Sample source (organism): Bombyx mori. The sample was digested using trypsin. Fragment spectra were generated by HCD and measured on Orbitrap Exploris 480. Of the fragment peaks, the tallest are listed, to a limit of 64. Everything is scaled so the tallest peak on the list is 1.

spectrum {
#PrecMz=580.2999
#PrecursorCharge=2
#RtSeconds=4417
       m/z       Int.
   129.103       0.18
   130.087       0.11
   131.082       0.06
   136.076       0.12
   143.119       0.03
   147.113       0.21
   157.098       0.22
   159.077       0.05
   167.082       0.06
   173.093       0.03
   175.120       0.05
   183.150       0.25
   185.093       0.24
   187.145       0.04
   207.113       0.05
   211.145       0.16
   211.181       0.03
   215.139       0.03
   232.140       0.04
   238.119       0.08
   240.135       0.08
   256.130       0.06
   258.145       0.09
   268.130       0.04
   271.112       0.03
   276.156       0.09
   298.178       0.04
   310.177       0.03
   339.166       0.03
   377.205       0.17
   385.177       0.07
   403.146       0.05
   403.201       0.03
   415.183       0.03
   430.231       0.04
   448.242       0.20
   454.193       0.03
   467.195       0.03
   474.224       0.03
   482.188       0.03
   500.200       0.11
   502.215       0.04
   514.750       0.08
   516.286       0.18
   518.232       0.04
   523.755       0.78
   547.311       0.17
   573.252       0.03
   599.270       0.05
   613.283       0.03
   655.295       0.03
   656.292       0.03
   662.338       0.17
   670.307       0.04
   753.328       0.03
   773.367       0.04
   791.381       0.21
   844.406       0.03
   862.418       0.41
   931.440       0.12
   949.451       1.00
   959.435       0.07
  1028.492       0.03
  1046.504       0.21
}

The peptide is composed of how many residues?
Number of residues: 11.

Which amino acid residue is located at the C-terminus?
Lysine, written K.

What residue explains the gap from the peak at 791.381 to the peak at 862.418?
The interval measures 71.037 and matches alanine (A), residue mass 71.037.

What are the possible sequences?
LPSAEDVATEK
ID confidence: 0.99

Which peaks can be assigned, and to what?
949.451,y9
523.755,y10 2+
862.418,y8
183.150,a2
185.093,PS internal
157.098,PS-CO internal
147.113,y1
791.381,y7
1046.504,y10
448.242,y4
129.103,y1-H2O
547.311,y5
662.338,y6
377.205,y3
211.145,b2
931.440,y9-H2O
500.200,PSAED internal
130.087,y1-NH3
258.145,y2-H2O
276.156,y2
238.119,PSA-H2O internal
514.750,y10-H2O 2+
256.130,PSA internal
167.082,PS-H2O internal
131.082,SA-CO internal
159.077,SA internal
599.270,PSAEDV internal
403.146,SAED internal
430.231,y4-H2O
298.178,b3
773.367,y7-H2O
844.406,y8-H2O
415.183,AEDV internal
613.283,b6
173.093,AT internal
1028.492,y10-H2O

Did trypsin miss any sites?
Missed cleavages: none.